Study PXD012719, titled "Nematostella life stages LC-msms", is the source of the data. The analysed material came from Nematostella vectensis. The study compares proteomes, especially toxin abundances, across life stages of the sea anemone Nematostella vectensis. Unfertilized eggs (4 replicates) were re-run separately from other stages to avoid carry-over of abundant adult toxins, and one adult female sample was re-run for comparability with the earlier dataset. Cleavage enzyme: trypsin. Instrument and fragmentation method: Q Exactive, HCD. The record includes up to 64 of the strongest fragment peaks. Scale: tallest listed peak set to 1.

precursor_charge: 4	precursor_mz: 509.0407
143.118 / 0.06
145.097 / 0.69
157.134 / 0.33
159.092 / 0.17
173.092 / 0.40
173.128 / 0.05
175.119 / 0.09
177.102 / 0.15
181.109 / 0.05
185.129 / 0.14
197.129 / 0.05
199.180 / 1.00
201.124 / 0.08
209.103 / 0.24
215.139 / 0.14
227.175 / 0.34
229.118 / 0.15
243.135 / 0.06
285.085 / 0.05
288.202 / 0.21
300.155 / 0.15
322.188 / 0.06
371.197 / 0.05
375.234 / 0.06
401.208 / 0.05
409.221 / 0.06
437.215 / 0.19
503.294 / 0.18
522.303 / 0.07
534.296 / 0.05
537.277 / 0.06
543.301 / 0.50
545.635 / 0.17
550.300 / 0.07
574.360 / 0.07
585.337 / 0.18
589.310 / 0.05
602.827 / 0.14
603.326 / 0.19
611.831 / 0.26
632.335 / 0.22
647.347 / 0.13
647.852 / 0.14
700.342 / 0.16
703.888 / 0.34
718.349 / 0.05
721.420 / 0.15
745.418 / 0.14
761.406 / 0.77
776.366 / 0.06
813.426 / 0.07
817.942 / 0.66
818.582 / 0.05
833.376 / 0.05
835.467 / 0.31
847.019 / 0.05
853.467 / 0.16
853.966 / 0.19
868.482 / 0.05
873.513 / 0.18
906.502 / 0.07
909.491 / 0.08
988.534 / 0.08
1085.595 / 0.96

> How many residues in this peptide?
18 residues.

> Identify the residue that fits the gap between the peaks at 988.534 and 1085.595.
The gap comes to 97.061. The residue that fits is proline (P), residue mass 97.053.

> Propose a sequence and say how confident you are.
{"LLTAIDIAHPDKIEQLSR": 0.99}

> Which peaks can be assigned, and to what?
y1 = 175.12, y3 = 375.23, y4 = 503.29, y5 = 632.34, y6 = 745.42, y7 = 873.51, y8 = 988.53, y9 = 1085.60, y9++ = 543.30, y10++ = 611.83, y11++ = 647.35, y12++ = 703.89, y13++ = 761.41, y14++ = 817.94, y14+++ = 545.64, y15++ = 853.47, b2 = 227.18, y9-H2O++ = 534.30, y10-H2O++ = 602.83, a2 = 199.18, TA-CO internal = 145.10, AI-CO internal = 157.13, TA internal = 173.09, LS-CO internal = 173.13, AH-CO internal = 181.11, AI internal = 185.13, LT-H2O internal = 197.13, LS internal = 201.12, AH internal = 209.10, LT internal = 215.14, ID internal = 229.12, IE internal = 243.14, AID internal = 300.16, IAH internal = 322.19, DIAH internal = 437.22, y10-H2O++ isotope = 603.33, y11++ isotope = 647.85, y15++ isotope = 853.97

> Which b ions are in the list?
b2.